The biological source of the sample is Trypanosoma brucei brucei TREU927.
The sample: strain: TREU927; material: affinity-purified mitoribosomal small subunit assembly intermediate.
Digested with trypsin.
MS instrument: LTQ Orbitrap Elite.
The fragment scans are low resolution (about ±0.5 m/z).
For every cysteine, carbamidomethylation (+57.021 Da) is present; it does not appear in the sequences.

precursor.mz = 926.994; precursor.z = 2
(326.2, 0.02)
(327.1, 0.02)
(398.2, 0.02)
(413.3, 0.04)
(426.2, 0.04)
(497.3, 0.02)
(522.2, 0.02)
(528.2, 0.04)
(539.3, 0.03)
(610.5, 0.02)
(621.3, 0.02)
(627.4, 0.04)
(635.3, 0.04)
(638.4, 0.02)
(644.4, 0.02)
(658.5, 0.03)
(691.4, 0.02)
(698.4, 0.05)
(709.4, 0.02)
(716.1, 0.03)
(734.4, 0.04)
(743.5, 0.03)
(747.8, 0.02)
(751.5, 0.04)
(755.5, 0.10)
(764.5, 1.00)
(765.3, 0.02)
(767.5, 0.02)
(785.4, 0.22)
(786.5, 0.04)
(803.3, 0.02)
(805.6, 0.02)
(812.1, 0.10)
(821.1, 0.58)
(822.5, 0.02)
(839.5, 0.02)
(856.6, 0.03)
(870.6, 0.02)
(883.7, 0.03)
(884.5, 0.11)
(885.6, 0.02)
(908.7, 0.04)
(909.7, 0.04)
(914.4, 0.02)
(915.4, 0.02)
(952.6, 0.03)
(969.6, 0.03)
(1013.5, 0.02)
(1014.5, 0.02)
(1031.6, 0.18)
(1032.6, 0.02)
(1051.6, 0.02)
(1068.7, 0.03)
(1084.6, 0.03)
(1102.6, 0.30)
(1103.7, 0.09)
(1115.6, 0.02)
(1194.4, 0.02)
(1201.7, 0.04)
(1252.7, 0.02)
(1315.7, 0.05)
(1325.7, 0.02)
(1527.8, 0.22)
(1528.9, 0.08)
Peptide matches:
* LVLPDNVAFVSAVDHEK: 99%
Modified residues: none | Theoretical neutral mass: 1851.9731 Da | Bond coverage: 14 of 16 | Source protein: Treble clef zinc finger domain-containing protein (TB927.1.1730, Q4GZ46) | Protein positions: 419-435 | Organism: Trypanosoma brucei | Residues the ladder does not order: H15-K17
Identified fragments:
ion	m/z
b3	326.2
y3	413.3
y4	528.2
y5	627.4
b6-17	635.3
y12^2	658.5
y6	698.4
y13^2	716.1
b7-17	734.4
b7	751.5
y14-18^2	755.5
y14^2	764.5
y7	785.4
y7+i	786.5
y15-18^2	812.1
y15^2	821.1
b8	822.5
y16^2	870.6
y8	884.5
y8+i	885.6
b9-17	952.6
b9	969.6
y9-18	1013.5
y9	1031.6
y9+i	1032.6
b10-17	1051.6
b10	1068.7
y10-18	1084.6
y10	1102.6
y10+i	1103.7
y11	1201.7
y12	1315.7
y14	1527.8
y14+i	1528.9